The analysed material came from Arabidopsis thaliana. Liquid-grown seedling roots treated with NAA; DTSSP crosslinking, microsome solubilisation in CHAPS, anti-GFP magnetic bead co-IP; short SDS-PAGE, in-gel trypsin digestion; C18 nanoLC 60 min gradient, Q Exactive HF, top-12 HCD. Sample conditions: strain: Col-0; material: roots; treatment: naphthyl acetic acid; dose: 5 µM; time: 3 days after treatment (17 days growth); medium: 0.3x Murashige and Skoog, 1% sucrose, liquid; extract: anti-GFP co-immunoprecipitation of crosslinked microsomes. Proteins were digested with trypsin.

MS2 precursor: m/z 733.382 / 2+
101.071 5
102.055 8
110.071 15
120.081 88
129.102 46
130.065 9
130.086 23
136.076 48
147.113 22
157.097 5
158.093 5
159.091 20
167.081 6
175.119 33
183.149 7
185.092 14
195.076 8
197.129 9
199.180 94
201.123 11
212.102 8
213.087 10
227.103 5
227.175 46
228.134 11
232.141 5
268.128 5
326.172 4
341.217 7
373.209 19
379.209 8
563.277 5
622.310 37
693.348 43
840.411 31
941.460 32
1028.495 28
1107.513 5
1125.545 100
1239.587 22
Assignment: LLNPSTFAGWFGR (0.99)
Chemical formula: C70H100N18O17; Monoisotopic mass: 1464.7514 Da; Share of listed intensity explained: 71%; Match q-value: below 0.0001; Neutral mass: 1464.749 Da
Fragment assignments: 1125.545 [y10], 199.180 [a2], 120.081 [Imm-F], 227.175 [b2], 693.348 [y6], 622.310 [y5], 175.119 [y1], 941.460 [y8], 840.411 [y7], 1028.495 [y9], 1239.587 [y11], 159.091 [Imm-W], 185.092 [int PS], 228.134 [int LN], 379.209 [y3], 212.102 [int NP], 341.217 [b3], 167.081 [int PS-H2O], 232.141 [y2], 158.093 [y1-NH3], 563.277 [y10^2+], 157.097 [int PS-CO]